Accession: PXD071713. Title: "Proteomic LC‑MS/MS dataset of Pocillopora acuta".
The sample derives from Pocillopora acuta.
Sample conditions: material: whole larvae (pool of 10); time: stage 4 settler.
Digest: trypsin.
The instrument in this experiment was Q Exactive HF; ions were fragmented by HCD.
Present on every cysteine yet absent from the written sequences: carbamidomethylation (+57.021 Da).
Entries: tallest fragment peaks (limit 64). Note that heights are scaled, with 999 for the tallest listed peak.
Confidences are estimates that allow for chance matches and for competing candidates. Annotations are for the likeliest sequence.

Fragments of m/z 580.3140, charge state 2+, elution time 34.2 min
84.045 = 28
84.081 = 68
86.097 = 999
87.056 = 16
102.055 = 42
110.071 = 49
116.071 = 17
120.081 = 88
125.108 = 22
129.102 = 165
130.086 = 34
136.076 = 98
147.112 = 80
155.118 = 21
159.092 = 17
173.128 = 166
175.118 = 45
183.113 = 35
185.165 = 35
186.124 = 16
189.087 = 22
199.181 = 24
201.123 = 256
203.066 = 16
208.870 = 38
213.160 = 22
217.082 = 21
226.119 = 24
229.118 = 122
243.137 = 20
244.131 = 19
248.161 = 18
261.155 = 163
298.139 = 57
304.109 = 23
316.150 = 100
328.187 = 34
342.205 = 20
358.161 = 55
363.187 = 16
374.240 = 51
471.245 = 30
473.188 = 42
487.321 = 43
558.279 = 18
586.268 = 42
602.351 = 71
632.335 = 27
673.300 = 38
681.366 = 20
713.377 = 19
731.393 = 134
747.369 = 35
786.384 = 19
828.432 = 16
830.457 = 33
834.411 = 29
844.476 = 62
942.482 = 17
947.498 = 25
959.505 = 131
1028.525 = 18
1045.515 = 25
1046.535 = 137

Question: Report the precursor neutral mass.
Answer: From (m/z − 1.00728) × 2 we get 1158.613 Da.

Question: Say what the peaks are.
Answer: 147.112 [y1]; 261.155 [y2]; 374.240 [y3]; 487.321 [y4]; 602.351 [y5]; 731.393 [y6]; 844.476 [y7]; 959.505 [y8]; 1046.535 [y9]; 201.123 [b2]; 316.150 [b3]; 558.279 [b5]; 673.300 [b6]; 786.384 [b7]; 129.102 [y1-H2O]; 130.086 [y1-NH3]; 244.131 [y2-NH3]; 713.377 [y6-H2O]; 942.482 [y8-NH3]; 471.245 [y8-H2O++]; 1028.525 [y9-H2O]; 183.113 [b2-H2O]; 298.139 [b3-H2O]; 173.128 [a2]; 203.066 [SD internal]; 229.118 [DL internal]; 358.161 [DLE internal]; 473.188 [DLED internal]; 84.045 [Imm-E-H2O]; 84.081 [Imm-K-NH3]; 86.097 [Imm-L/I]; 87.056 [Imm-N]; 102.055 [Imm-E]

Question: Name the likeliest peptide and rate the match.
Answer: LSDLEDLINK [99%]

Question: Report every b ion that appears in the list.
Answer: b2, b3, b5, b6 and b7.

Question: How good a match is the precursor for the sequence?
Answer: Theoretical m/z 580.3139; mass error +0.2 ppm.